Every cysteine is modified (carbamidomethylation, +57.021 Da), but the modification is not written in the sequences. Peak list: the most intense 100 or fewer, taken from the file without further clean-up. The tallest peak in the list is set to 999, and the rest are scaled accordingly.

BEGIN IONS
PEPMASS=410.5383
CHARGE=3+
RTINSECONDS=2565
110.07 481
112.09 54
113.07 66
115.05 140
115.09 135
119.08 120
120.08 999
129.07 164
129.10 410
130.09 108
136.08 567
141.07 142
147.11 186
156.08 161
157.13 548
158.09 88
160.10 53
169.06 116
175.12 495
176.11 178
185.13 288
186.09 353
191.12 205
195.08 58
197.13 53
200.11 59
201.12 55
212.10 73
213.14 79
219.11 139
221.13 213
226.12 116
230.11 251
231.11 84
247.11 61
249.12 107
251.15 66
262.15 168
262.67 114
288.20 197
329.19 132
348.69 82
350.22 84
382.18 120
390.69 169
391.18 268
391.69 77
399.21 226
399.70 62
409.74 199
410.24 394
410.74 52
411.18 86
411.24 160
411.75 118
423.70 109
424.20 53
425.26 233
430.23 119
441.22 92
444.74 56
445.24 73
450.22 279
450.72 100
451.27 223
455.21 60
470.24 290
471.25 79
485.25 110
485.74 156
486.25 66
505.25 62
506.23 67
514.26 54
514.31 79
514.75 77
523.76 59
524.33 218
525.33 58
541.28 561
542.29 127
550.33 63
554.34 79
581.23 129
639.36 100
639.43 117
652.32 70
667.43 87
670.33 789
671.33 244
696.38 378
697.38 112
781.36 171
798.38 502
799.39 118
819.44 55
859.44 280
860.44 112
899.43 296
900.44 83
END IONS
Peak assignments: y1 +R = 175.12; y2 +I = 288.20; y3 +H = 425.26; y3^2 = 213.14; y4 +V = 524.33; y4^2 = 262.67; y5 +D = 639.36; y6 +G = 696.38; y6^2 = 348.69; y7 +Y = 859.44; y7^2 = 430.23; b2 +GG = 115.05; b3 +A = 186.09; y8-H2O^2 = 485.25; y8-NH3^2 = 485.74; a3 = 158.09; internal VHI = 350.22; imm(H) = 110.07; imm(R-NH3) = 112.09; imm(Y) = 136.08; y8-NH3^2 isotope = 486.25; y4 isotope = 525.33; y6 isotope = 697.38; y7 isotope = 860.44
Possible identities:
* GGAGQYGDVHIR (confidence 99%)
Mods: none; Elemental formula: C52H80N18O17; Error: -1.5 ppm; Cleavages seen: 9 of 11; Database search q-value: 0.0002; Precursor neutral mass: 1228.593 Da; Peptide ends: one end was not made by the enzyme

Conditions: Protease used: trypsin. The instrument in this experiment was Orbitrap Exploris 480; ions were fragmented by HCD.